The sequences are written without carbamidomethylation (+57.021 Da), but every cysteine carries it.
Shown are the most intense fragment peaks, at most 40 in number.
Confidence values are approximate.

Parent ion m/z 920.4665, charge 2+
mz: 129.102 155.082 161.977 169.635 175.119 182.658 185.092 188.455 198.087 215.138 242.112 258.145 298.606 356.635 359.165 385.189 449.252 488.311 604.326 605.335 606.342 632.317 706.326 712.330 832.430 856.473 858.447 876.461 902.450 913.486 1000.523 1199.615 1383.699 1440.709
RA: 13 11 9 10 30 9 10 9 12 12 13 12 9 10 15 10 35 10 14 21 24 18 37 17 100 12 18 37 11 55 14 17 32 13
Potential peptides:
- LGSAAGPSGAASPALGAAGGGSR (good)
Elemental formula: C75H126N26O28 | Calculated mass: 1838.9235 Da | Precursor mass error: -2.7 ppm | Species: Chlamydomonas reinhardtii | Precursor neutral mass: 1838.918 Da
What each peak is:
ion	m/z
y1	175.12
GPS internal	242.11
b3	258.15
y4-NH3	359.17
y8	632.32
y11	913.49
y12	1000.52
y15	1199.62
y17	1383.70
y18	1440.71

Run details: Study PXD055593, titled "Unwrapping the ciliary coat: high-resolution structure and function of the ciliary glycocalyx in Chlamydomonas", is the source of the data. The sample material stems from Chlamydomonas reinhardtii. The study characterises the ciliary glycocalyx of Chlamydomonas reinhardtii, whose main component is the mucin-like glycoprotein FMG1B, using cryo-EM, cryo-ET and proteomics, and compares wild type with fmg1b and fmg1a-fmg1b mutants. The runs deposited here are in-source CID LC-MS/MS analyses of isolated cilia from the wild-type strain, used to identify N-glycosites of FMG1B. Isolated cilia lysed in Tris/SDS buffer with sonication, 60 µg protein digested with trypsin and desalted; nano-LC on a 50 cm C18 column, Q Exactive HF, in-source collision-induced dissociation MS/MS for N-glycopeptide identification. The sample: strain: M32; genotype: wild type; material: isolated cilia. The digest was prepared with trypsin. Instrument: Q Exactive HF, HCD.